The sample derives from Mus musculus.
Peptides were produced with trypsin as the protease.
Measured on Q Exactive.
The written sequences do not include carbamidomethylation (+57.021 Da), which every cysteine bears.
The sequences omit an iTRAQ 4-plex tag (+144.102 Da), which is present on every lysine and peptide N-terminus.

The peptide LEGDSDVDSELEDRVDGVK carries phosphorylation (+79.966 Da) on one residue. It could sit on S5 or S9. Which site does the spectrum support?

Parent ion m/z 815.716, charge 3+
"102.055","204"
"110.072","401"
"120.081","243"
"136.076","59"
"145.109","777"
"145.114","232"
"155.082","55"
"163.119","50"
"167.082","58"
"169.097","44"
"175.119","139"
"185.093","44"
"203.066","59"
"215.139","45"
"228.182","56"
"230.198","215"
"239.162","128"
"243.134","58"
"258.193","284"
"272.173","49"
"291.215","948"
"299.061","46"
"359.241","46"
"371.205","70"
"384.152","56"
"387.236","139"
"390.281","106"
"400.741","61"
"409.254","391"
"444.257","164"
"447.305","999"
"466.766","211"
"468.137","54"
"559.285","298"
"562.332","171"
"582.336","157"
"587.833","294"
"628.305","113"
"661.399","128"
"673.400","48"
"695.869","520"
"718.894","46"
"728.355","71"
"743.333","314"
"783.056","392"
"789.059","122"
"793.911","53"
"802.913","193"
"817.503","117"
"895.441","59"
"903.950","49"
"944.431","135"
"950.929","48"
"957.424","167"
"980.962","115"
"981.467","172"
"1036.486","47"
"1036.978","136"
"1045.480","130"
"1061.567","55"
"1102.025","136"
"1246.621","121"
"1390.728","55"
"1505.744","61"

For y11++ at 695.869, y13++ at 802.913 and y12+ at 1505.744, S5 gives a match and placement on S9 gives none. The site is S5, and the peptide is written LEGDS[Phospho]DVDSELEDRVDGVK.

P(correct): 0.99
What each peak is:
102.06 → immonium E
145.11 → whole tag
203.07 → internal DS
215.14 → internal EL-CO
230.20 → a1+
243.13 → internal EL
258.19 → b1+
291.22 → y1+
359.24 → a2+
371.21 → internal DRV
387.24 → b2+
390.28 → y2+
400.74 → y6-NH3++
409.25 → y6++
444.26 → b3+
447.31 → y3+
466.77 → y7++
559.29 → b4+
562.33 → y4+
587.83 → y9++
628.31 → b5-H3PO4+
661.40 → y5+
695.87 → y11++
743.33 → b6-H3PO4+
783.06 → precursor-H3PO4+++
793.91 → y13-H2O++
802.91 → y13++
817.50 → y6+
950.93 → b16-H3PO4++
957.42 → b8-H3PO4+
980.96 → y17-H3PO4++
981.47 → y17-H3PO4++ isotope
1045.48 → y18-H3PO4++
1061.57 → y8+
1390.73 → y11+
1505.74 → y12+